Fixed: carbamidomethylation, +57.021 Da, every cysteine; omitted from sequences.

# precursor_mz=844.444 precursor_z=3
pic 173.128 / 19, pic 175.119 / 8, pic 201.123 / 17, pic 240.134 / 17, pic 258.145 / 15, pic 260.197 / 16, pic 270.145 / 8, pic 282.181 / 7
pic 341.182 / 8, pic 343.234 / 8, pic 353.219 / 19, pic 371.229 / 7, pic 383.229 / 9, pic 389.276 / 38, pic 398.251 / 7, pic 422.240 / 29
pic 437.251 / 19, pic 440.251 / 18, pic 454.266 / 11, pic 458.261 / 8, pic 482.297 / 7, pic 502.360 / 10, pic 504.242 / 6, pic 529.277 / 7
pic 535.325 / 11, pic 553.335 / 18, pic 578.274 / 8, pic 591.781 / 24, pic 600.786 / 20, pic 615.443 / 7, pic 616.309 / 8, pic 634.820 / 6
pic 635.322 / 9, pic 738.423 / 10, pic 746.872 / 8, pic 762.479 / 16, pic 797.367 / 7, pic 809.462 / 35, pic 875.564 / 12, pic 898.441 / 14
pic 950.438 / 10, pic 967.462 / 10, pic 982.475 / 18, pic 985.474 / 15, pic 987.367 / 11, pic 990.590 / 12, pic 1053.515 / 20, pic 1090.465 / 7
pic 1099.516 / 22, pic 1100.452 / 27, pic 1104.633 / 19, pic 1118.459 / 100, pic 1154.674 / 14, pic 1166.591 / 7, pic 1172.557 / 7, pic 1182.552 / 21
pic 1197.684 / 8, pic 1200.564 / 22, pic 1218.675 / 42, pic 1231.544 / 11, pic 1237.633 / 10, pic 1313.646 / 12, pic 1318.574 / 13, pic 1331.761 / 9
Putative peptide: unassigned
Measured neutral mass: 2530.310 Da

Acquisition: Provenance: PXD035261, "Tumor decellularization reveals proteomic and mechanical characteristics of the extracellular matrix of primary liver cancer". The material is from Homo sapiens. Protein digestion was performed with trypsin. The measurements used Orbitrap Fusion Lumos as the mass spectrometer and HCD for fragmentation.